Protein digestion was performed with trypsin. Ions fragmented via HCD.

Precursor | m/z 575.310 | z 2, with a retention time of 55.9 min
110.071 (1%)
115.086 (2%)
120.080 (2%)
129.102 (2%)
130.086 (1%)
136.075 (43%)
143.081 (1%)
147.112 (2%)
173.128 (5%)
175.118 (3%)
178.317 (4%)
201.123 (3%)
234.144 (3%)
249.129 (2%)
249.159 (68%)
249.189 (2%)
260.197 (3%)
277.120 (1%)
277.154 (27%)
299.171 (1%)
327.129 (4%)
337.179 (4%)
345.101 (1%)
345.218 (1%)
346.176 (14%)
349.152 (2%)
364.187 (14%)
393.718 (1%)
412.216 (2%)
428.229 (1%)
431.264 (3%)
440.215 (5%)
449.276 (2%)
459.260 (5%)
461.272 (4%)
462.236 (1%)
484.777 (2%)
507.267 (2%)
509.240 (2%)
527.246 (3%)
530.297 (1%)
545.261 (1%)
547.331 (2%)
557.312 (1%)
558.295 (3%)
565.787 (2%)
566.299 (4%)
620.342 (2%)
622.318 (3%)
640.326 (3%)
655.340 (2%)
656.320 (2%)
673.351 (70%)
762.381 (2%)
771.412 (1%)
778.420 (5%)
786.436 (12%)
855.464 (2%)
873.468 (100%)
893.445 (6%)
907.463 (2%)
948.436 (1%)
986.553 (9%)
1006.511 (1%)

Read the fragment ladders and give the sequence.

The uncharged mass of the precursor at m/z 575.310 (2+) is 1148.605 Da.

In the y series, reading runs from the C-terminus and begins at water plus a proton (19.018):
y1 147.112: +128.094 = K
y2 234.144: +87.032 = S
y4 461.272: +227.128 = possibly A + R, or L/I + N, or Q + V
y6 673.351: +212.079 = possibly D + P
y7 786.436: +113.085 = L/I
y8 873.468: +87.032 = S
y9 986.553: +113.085 = L/I
The last y ion falls 163.06 short of MH+, which corresponds to Y

b series, read from the N-terminus, beginning at a proton (1.007):
b2 277.154: +276.147 = possibly L/I + Y
b3 364.187: +87.033 = S

What the steps support is YLSL<212.079><227.128>SK; they leave the rest open. L is written for L/I.

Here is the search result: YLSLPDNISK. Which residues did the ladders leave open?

212.079 = PD (calculated 212.080)
227.128 = NI (calculated 227.127)
The peptide's calculated mass is 1148.608 Da.

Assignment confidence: almost certain
Matched peaks:
129.102: y1-H2O
130.086: y1-NH3
136.075: imm. Y
147.112: y1
173.128: LS-CO internal
201.123: LS internal
234.144: y2
249.159: a2
277.154: b2
327.129: PDN internal
337.179: y6²⁺
346.176: b3-H2O
364.187: b3
393.718: y7²⁺
428.229: y8-H2O²⁺
440.215: LPDN internal
459.260: b4-H2O
461.272: y4
484.777: y9-H2O²⁺
527.246: PDNIS internal
558.295: y5-H2O
566.299: precursor-H2O²⁺
655.340: y6-H2O
656.320: y6-NH3
673.351: y6
786.436: y7
855.464: y8-H2O
873.468: y8
986.553: y9